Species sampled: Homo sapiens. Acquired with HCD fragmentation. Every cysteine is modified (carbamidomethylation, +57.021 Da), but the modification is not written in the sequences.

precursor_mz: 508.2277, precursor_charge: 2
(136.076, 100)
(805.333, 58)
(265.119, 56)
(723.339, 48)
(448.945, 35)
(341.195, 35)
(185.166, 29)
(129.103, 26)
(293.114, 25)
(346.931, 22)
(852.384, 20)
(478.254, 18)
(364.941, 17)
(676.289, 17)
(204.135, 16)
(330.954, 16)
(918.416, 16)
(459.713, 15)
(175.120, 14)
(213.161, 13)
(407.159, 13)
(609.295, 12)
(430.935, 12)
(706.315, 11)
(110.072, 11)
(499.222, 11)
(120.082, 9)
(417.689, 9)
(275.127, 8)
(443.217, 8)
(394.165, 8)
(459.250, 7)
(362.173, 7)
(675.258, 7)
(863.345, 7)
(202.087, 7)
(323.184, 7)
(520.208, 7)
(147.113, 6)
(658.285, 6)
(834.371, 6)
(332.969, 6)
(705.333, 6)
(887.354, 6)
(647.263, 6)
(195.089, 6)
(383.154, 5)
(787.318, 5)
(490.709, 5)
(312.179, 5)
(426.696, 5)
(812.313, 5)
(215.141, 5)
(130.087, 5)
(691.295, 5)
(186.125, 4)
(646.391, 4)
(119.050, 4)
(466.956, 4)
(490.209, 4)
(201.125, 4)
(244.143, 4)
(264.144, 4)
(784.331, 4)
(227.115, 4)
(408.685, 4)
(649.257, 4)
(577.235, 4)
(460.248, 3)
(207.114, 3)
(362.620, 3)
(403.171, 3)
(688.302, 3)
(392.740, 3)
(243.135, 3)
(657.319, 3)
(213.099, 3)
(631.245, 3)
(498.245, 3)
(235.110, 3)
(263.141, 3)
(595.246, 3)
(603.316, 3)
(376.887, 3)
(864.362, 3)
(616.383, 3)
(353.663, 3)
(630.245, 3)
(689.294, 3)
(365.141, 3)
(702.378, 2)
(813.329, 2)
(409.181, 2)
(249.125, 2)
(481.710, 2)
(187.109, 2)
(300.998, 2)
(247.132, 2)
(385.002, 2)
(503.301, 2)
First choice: YENMHHGK
Confidence: confident
Chemical formula: C43H62N14O13S | Theoretical neutral mass: 1014.4341 Da | Mass error: +6.6 ppm | Share of listed intensity explained: 51% | Backbone bonds with an ion: 7 of 7 | Species: Homo sapiens | Residues whose order the peaks leave open: none
Peak labels:
110.072: imm(H)
129.103: y1-H2O
130.087: y1-NH3
136.076: imm(Y)
147.113: y1
186.125: y2-H2O
187.109: y2-NH3
195.089: int. HG
204.135: y2
247.132: int. HH-CO
265.119: a2
275.127: int. HH
293.114: b2
323.184: y3-H2O
341.195: y3
353.663: y6-NH3++
362.173: y6++
383.154: int. NMH
407.159: b3
417.689: y7-H2O++
426.696: y7++
478.254: y4
499.222: precursor-H2O++
520.208: int. NMHH
609.295: y5
647.263: a5
675.258: b5
706.315: y6-NH3
723.339: y6
812.313: b6
834.371: y7-H2O
852.384: y7